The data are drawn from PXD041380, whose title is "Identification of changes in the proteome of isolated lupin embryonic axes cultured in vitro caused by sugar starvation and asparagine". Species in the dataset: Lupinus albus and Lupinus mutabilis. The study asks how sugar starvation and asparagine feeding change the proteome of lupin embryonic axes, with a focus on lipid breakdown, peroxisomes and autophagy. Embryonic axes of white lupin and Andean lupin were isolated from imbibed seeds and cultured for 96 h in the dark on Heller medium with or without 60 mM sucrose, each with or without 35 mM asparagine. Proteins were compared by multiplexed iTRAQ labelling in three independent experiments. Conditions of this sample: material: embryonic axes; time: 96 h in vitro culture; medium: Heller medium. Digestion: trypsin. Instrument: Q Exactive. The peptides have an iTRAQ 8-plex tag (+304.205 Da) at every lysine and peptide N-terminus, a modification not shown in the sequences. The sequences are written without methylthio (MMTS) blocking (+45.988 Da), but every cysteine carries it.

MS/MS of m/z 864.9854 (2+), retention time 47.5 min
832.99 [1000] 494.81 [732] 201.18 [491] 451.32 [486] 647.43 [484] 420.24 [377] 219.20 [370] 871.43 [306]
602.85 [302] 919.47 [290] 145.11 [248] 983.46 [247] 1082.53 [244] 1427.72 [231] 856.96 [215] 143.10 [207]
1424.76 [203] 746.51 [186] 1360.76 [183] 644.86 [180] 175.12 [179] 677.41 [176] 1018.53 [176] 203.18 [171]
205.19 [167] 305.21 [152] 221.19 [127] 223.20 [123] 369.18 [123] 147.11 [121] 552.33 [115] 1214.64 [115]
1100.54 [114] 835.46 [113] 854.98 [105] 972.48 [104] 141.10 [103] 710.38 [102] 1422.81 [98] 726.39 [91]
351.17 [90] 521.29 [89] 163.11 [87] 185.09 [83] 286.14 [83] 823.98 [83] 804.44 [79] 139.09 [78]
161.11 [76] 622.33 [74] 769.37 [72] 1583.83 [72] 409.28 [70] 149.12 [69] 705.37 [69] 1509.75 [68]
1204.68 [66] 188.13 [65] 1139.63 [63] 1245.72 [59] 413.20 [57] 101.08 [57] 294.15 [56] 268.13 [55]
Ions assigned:
451.32 y1+
647.43 y3+
746.51 y4+
420.24 b1+
521.29 b2+
622.33 b3+
769.37 b4+
983.46 b6+
1082.53 b7+
1245.72 y9-CH4SO+
705.37 b4-CH4SO+
804.44 b5-CH4SO+
919.47 b6-CH4SO+
1018.53 b7-CH4SO+
832.99 precursor-CH4SO++
305.21 intact tag
Possible peptides: {"DTTM(ox)VDVPVK": "very strong, 99%"}
Modifications: oxidation on M4
Elemental formula: C61[13C]14H129N17[15N]2O24S
Error: -1.5 ppm
Share of listed intensity explained: 36%
Bond coverage: 7 of 9
Order taken from the database: V5-D6, P8-V9